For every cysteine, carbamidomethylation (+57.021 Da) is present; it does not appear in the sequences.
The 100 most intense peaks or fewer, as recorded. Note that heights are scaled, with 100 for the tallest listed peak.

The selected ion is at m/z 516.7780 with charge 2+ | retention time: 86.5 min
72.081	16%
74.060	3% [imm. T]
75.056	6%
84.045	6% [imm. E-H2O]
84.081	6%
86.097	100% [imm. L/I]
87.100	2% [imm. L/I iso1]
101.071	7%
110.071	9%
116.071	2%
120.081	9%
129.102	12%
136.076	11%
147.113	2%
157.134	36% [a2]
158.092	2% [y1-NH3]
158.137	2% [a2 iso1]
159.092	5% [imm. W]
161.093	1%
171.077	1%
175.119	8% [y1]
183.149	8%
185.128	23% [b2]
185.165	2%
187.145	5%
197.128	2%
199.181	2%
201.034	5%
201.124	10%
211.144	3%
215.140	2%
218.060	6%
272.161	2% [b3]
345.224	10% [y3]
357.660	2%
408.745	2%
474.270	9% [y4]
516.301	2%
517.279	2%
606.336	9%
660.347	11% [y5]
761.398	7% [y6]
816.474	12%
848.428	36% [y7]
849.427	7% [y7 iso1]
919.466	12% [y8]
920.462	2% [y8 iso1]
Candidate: LASTWEGIR (0.99)
PTMs: none | Formula: C46H73N13O14 | Calculated mass: 1031.5400 Da | Matched intensity: 65% | From protein: Transaldolase (tald-1, Q966C7) | Protein's organism: Caenorhabditis elegans

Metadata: Sample source (organism): Caenorhabditis elegans. The sample: material: whole animals, neuronal proteins labelled by TurboID; genotype: pan-neuronal pkc-1(A160E) gain of function; pan-neuronal TurboID; time: young adult; extract: streptavidin-enriched proteins, total peptides. Protein cleavage by trypsin. Measured on Q Exactive HF (HCD).